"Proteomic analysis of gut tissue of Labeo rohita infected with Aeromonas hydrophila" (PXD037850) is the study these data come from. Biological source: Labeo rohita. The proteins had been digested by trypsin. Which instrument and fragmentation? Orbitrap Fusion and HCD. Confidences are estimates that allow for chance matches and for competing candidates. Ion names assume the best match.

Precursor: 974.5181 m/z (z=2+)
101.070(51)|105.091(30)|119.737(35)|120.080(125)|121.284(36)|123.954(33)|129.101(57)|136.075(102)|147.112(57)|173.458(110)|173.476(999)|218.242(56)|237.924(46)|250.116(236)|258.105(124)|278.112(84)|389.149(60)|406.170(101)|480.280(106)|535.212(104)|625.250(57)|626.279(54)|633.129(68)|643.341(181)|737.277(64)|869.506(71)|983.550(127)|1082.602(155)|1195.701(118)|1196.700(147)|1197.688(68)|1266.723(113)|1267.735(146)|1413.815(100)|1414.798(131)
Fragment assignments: 147.11 -> y1 | 480.28 -> y4 | 643.34 -> y5 | 869.51 -> y7 | 983.55 -> y8 | 1195.70 -> y10 | 1413.82 -> y12 | 278.11 -> b2 | 406.17 -> b3 | 535.21 -> b4 | 129.10 -> y1-H2O | 250.12 -> a2 | 258.11 -> QE internal | 101.07 -> imm(Q) | 120.08 -> imm(F) | 136.08 -> imm(Y) | 1196.70 -> y10 13C
Call: NYQEFALVNIIYYGLK [0.99]
Molecular formula: C94H138N20O25; Calculated mass: 1947.0142 Da; Error: +3.8 ppm; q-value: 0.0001; Protein: ATP synthase subunit gamma (ROHU_013043, A0A498LI09); Position in protein: 236-251; Organism: Labeo rohita; Observed mass: 1947.022 Da